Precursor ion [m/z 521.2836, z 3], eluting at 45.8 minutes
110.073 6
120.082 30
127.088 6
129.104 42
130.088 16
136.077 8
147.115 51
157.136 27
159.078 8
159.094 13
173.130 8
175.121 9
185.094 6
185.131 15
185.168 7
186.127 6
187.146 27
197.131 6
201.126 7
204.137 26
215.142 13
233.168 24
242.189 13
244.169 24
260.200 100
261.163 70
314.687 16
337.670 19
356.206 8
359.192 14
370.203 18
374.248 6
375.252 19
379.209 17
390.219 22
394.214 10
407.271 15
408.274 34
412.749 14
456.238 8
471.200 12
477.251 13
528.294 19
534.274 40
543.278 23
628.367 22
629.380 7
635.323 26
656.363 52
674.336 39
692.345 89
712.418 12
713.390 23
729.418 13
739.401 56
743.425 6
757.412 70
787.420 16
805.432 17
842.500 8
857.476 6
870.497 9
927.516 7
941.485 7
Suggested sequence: AMRPSLTLGTGSWGK
Confidence in the match: almost certain
Monoisotopic mass: 1560.8082 Da | Mass error: +13.3 ppm | Measured neutral mass: 1560.829 Da | Specificity: one end was not made by the enzyme | Residues the ladder does not order: A1-R3, P4-S5
Identified fragments: 129.104 = y1-H2O | 130.088 = y1-NH3 | 147.115 = y1 | 159.078 = internal GT | 159.094 = imm. W | 173.130 = internal SL-CO | 185.094 = internal PS | 186.127 = y2-H2O | 187.146 = internal LT-CO | 197.131 = internal LT-H2O | 201.126 = internal SL | 204.137 = y2 | 215.142 = internal LT | 337.670 = y7-H2O 2+ | 359.192 = b3 | 370.203 = b7-H2O 2+ | 379.209 = b7 2+ | 390.219 = y3 | 394.214 = y8-H2O 2+ | 477.251 = y4 | 534.274 = y5 | 543.278 = b5 | 628.367 = a6 | 635.323 = y6 | 656.363 = b6 | 674.336 = y7-H2O | 692.345 = y7 | 729.418 = a7 | 739.401 = b7-H2O | 757.412 = b7 | 787.420 = y8-H2O | 805.432 = y8 | 842.500 = a8 | 870.497 = b8 | 927.516 = b9

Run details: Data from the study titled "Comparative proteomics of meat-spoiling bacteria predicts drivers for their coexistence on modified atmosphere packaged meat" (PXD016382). Enzyme: trypsin. Recorded with HCD fragmentation (instrument: Q Exactive HF-X).